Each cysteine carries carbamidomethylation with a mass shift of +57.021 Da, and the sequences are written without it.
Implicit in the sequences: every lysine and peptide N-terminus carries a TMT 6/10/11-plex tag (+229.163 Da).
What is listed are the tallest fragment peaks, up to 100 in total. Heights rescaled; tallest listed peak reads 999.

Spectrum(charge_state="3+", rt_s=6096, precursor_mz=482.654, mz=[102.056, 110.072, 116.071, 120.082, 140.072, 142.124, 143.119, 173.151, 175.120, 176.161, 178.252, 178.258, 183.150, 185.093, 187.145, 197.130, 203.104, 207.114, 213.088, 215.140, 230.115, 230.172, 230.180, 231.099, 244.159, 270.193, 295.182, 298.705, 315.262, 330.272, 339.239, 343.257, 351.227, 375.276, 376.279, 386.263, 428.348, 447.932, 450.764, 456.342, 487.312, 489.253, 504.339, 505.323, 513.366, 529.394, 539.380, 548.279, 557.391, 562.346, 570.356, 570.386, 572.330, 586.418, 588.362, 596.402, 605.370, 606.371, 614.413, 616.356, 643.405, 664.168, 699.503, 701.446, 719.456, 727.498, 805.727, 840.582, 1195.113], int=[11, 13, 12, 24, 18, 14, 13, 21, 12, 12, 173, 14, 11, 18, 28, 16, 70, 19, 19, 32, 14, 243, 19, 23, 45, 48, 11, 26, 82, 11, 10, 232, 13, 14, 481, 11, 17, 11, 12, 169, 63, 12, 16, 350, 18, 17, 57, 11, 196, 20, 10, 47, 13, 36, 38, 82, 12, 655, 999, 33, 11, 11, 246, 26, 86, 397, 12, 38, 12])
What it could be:
* LITGIITEK (99%)
PTMs: only the fixed ones
Chemical formula: C61[13C]8H122N12[15N]2O18
Explained intensity: 86%
Cleavages seen: 8 of 8
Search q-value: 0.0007
Protein match: Methylthioribose-1-phosphate isomerase (mtnA, B8FRM1)
Protein positions: 319-327
Order not shown by the fragments: none
Identified fragments: imm E 102.056, internal IT-CO 187.145, internal IT-H2O 197.130, internal TE-CO 203.104, internal TE-H2O 213.088, internal IT 215.140, whole tag 230.172, internal TE 231.099, y2-H2O^2 244.159, a1 315.262, b1 343.257, y4-H2O^2 351.227, y1 376.279, a2 428.348, b2 456.342, y2-H2O 487.312, y2 505.323, a3 529.394, b3-H2O 539.380, b3 557.391, a4 586.418, y3-H2O 588.362, b4-H2O 596.402, y3 606.371, b4 614.413, a5 699.503, y4-H2O 701.446, y4 719.456, b5 727.498, b6 840.582

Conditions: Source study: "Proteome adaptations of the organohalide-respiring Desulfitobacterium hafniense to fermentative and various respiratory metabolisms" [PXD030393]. Species sampled: Desulfitobacterium hafniense DCB-2. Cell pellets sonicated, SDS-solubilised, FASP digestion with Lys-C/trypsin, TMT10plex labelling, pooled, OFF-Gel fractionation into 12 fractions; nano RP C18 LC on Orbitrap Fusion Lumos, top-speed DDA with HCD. Conditions of this sample: strain: DCB-2; material: cells; extract: OFF-Gel peptide fraction; fraction: 05. Proteins were cut into peptides with trypsin. Mass spectrometer: Orbitrap Fusion Lumos. Fragmentation method: HCD.